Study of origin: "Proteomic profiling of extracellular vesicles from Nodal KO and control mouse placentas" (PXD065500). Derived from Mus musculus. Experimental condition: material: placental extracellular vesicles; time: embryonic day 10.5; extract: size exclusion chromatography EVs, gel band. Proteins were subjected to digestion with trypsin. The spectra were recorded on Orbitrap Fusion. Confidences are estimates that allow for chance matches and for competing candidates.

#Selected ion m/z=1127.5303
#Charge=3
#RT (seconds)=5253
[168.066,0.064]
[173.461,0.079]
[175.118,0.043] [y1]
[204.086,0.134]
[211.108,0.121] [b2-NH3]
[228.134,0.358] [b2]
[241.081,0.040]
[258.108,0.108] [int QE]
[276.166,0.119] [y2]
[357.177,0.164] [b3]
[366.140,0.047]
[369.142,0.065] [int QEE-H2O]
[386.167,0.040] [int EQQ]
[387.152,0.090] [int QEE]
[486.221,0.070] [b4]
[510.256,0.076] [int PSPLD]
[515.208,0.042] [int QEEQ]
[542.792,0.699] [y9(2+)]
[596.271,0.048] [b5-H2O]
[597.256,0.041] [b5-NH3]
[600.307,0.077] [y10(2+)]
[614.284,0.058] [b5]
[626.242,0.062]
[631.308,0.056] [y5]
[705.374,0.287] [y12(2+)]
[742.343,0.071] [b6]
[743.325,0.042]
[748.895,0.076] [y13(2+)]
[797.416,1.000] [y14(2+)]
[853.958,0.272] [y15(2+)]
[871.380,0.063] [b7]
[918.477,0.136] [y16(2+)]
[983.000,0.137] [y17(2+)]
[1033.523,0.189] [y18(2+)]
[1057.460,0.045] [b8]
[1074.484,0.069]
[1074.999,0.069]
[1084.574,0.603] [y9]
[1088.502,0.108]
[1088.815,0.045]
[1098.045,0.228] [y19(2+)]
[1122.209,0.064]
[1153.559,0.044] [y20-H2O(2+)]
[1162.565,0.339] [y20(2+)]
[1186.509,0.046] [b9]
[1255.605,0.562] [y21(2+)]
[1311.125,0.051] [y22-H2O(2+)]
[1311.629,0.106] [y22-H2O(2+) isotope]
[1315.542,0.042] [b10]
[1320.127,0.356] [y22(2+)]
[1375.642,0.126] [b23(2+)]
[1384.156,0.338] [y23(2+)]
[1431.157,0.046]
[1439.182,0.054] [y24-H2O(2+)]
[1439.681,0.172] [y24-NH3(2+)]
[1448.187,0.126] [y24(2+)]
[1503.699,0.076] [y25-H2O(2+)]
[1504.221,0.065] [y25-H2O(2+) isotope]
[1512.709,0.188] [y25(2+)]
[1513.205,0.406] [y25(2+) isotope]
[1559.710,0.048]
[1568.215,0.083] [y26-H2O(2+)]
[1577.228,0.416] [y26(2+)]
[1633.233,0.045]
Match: VQEEQQEWEETEELPSPLDPVTRPEETR, probability 99%
Mods: none | Chemical formula: C144H222N38O56 | Calculated monoisotopic mass: 3379.5692 Da | Matched intensity: 90% | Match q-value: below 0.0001 | Protein's organism: Mus musculus | Residues whose order the peaks leave open: V1-Q2, P17-L18, P20-R23, P24-E26